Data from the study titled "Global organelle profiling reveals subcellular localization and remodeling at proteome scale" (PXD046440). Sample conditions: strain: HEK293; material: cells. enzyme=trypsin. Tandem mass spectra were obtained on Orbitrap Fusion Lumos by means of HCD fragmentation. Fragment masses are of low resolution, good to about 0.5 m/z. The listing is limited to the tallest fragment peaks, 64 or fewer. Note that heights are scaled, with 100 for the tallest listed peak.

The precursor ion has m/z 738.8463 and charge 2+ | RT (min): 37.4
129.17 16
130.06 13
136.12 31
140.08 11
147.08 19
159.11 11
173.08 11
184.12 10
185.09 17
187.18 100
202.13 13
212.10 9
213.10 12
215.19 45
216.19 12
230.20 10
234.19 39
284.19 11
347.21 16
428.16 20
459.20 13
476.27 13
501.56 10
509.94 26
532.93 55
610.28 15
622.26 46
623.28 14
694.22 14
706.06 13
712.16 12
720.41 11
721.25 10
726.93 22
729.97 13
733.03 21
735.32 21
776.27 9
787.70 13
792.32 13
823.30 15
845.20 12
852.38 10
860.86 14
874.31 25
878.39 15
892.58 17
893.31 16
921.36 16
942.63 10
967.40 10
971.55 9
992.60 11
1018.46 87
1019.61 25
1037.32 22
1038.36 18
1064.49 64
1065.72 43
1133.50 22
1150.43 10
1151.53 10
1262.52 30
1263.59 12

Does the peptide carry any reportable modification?
Modifications to report: none.

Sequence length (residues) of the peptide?
A total of 13 residues.

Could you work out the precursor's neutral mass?
In daltons, 1475.678, from (m/z − 1.00728) × 2.

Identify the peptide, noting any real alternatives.
TLEDPWIGSESDK (confidence 0.95)

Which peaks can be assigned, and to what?
y1 147.08; y6 622.26; y7 735.32; y8 921.36; y9 1018.46; y9++ 509.94; y10 1133.50; y11 1262.52; b2 215.19; b4 459.20; y1-H2O 129.17; a2 187.18; precursor-H2O++ 729.97; imm(W) 159.11; y6 isotope 623.28; y9 isotope 1019.61; y11 isotope 1263.59

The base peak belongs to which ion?
The peak at m/z 187.18 comes from a2, that is, the first 2 residues (TL), charge 1+, minus CO.

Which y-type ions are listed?
y1, y6, y7, y8, y9, y10 and y11.